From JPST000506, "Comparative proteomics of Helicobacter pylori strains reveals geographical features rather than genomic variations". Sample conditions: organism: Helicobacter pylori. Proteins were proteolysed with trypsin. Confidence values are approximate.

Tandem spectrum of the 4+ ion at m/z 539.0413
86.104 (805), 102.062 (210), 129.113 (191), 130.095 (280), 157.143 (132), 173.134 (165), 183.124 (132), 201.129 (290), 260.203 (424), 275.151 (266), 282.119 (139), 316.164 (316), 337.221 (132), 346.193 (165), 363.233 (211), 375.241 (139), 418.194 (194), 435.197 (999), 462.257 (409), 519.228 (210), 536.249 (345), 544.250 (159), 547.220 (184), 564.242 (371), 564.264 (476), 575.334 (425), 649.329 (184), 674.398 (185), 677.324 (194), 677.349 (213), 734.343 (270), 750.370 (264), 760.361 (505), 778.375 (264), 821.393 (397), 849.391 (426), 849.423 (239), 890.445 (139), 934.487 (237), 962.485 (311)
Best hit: RYDELTALLSSTEVISDIK
Confidence: 99%
Error: +4.5 ppm | Explained intensity: 49% | Observed mass: 2152.136 Da
Marked peaks: 129.113 -> a(1), 260.203 -> y(2), 435.197 -> b(3), 462.257 -> y(4), 536.249 -> a(4), 547.220 -> b(4)-17, 564.242 -> b(4), 575.334 -> y(5), 649.329 -> a(5), 674.398 -> y(6), 677.324 -> b(5), 750.370 -> a(6), 760.361 -> b(6)-18, 778.375 -> b(6), 849.423 -> b(7), 934.487 -> a(8), 962.485 -> b(8)